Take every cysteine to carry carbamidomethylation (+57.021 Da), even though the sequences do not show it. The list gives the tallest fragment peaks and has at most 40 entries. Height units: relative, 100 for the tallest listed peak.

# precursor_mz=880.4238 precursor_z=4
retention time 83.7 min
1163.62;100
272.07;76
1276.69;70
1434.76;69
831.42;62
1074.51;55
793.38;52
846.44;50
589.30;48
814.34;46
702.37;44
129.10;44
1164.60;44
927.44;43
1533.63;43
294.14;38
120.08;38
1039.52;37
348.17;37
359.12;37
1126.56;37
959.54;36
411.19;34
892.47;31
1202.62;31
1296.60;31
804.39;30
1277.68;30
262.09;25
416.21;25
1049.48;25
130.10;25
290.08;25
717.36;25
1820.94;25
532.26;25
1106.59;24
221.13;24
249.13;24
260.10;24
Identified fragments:
- y6, 589.30
- y7 +L, 702.37
- y8 +E, 831.42
- y8(2+), 416.21
- y10 +FK, 1106.59
- y11 +G, 1163.62
- y12 +L, 1276.69
- y14 +SA, 1434.76
- y17(2+) +ASV, 846.44
- y18 +E, 1820.94
- y29(3+), 1039.52
- b2 +EC, 290.08
- b2-H2O, 272.07
- b7-H2O, 814.34
- b8-H2O, 927.44
- b9-H2O, 1074.51
- b13-H2O, 1533.63
- a2, 262.09
- internal-TF-CO, 221.13
- internal-TF, 249.13
- immonium F, 120.08
Call: ECLESGRLFQDDTFEASVSALGFKELGPNSSK
Conf.: 90%
Other possibilities: none found
Elemental formula: C152H236N40O54S | Monoisotopic mass: 3517.6671 Da | Precursor mass error: -0.3 ppm | Intensity explained: 60% | Cleavages seen: 11 of 31 | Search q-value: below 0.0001 | Neutral mass: 3517.666 Da | Order not shown by the fragments: E1-C2, E4-F14, A16-V18, S19-A20, F23-K24, G27-K32

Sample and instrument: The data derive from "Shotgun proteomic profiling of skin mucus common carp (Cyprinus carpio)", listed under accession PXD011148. Sampled organism(s): Cyprinus carpio. Sample details: material: skin mucus; treatment: non-exposed control; group: non-exposed control. Digestion enzyme: trypsin. MS instrument: TripleTOF 5600.